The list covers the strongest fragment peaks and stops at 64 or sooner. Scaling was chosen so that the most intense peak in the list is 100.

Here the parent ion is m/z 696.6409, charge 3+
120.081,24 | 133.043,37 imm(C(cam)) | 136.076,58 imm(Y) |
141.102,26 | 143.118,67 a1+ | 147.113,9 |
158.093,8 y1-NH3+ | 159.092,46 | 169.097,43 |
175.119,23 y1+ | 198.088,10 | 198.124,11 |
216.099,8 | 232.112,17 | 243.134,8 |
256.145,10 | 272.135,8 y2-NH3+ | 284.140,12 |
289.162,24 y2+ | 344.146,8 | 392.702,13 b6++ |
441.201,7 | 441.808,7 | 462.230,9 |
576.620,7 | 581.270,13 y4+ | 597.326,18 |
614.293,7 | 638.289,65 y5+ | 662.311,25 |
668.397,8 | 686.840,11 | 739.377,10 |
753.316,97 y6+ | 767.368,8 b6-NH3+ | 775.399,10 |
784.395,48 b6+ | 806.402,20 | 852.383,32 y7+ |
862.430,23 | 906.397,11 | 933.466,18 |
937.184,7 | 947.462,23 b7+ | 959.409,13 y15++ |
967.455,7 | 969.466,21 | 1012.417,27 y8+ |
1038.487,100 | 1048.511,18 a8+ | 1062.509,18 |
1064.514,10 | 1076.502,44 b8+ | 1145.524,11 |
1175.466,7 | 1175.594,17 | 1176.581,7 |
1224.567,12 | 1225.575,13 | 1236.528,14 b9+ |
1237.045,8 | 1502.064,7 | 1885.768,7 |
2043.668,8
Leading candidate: [Carbamidomethyl]-LNDRLDYEC[Carbamidomethyl]VDGYENR
Chance of being right: 85%
Modified residues: carbamidomethylation on the N-terminus and carbamidomethylation on C9
Elemental formula: C86H130N26O33S
Calculated monoisotopic mass: 2086.9014 Da
Precursor error: -0.3 ppm
Explained intensity: 48%
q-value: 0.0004
Neutral mass: 2086.901 Da
Order taken from the database: N2-D6, Y13-E14

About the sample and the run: Digestion of the proteins employed trypsin. MS/MS acquired on Q Exactive.